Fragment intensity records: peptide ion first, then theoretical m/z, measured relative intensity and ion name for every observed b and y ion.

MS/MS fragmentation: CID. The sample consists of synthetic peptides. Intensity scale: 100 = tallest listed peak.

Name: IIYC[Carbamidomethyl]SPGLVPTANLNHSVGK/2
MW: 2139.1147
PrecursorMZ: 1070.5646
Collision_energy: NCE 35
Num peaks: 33
390.235 3 y(4)
527.294 2 y(5)
550.269 1 b(4)
569.304 1 y(11) 2+
618.838 3 y(12) 2+
637.301 3 b(5)
641.337 3 y(6)
752.418 5 y(15) 2+
754.421 3 y(7)
791.376 3 b(7)
795.934 4 y(16) 2+
868.464 6 y(8)
875.951 8 y(17) 2+
904.460 9 b(8)
919.467 1 b(17) 2+
939.501 4 y(9)
957.481 23 y(18) 2+
969.001 2 b(18) 2+
997.512 2 b(19) 2+
1003.528 29 b(9)
1014.023 3 y(19) 2+
1040.548 5 y(10)
1137.601 100 y(11)
1201.629 1 b(11)
1236.670 22 y(12)
1272.666 2 b(12)
1349.754 2 y(13)
1406.775 4 y(14)
1499.793 1 b(14)
1503.828 27 y(15)
1590.860 5 y(16)
1750.891 3 y(17)
1936.995 1 b(18)

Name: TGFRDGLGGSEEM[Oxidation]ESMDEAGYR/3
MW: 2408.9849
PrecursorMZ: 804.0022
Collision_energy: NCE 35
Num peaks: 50
338.182 8 y(2)
355.659 1 y(6) 2+
374.193 1 b(7) 2+
395.204 41 y(3)
421.179 2 y(7) 2+
431.214 2 b(9) 2+
462.246 11 b(4)
464.695 2 y(8) 2+
466.241 44 y(4)
474.730 2 b(10) 2+
529.216 3 y(9) 2+
539.252 10 b(11) 2+
577.273 24 b(5)
595.283 40 y(5)
602.734 29 y(10) 2+
603.773 31 b(12) 2+
634.294 9 b(6)
667.255 12 y(11) 2+
677.291 37 b(13) 2+
710.310 96 y(6)
731.777 11 y(12) 2+
741.812 98 b(14) 2+
747.378 56 b(7)
775.293 15 y(13) 2+
785.328 77 b(15) 2+
832.314 33 y(15) 2+
841.351 79 y(7)
850.848 27 b(16) 2+
861.421 18 b(9)
888.856 5 y(16) 2+
908.362 48 b(17) 2+
917.367 21 y(17) 2+
928.383 100 y(8)
948.453 16 b(10)
972.883 47 b(18) 2+
974.880 11 y(18) 2+
1008.401 43 b(19) 2+
1036.912 9 b(20) 2+
1052.931 10 y(19) 2+
1057.426 49 y(9)
1077.496 31 b(11)
1118.444 26 b(21) 2+
1126.465 4 y(20) 2+
1154.976 2 y(21) 2+
1204.461 22 y(10)
1206.539 30 b(12)
1333.504 9 y(11)
1353.574 4 b(13)
1462.546 2 y(12)
1482.617 2 b(14)

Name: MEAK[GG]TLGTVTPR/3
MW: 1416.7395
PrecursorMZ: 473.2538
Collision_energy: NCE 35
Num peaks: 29
175.119 9 y(1)
187.113 6 y(3) 2+
236.648 6 y(4) 2+
261.090 87 b(2)
272.172 20 y(2)
287.171 11 y(5) 2+
315.682 13 y(6) 2+
332.127 15 b(3)
338.160 9 b(5) 2+
372.224 55 y(7) 2+
373.219 98 y(3)
394.702 100 b(6) 2+
422.748 28 y(8) 2+
472.288 3 y(4)
473.737 1 b(8) 2+
523.271 38 b(9) 2+
543.817 6 y(9) 2+
573.336 33 y(5)
574.265 30 b(4)
579.336 64 y(10) 2+
622.321 23 b(11) 2+
630.357 87 y(6)
643.857 45 y(11) 2+
675.313 9 b(5)
743.441 3 y(7)
788.397 22 b(6)
844.489 1 y(8)
845.419 9 b(7)
946.466 1 b(8)

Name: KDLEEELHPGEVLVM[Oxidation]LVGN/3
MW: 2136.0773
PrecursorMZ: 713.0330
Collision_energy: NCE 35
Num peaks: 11
549.270 6 y(5)
640.837 34 y(12) 2+
648.339 3 y(6)
688.838 12 b(12) 2+
745.380 16 b(13) 2+
794.914 56 b(14) 2+
868.432 100 b(15) 2+
924.974 81 b(16) 2+
947.485 6 y(17) 2+
974.508 75 b(17) 2+
1003.019 41 b(18) 2+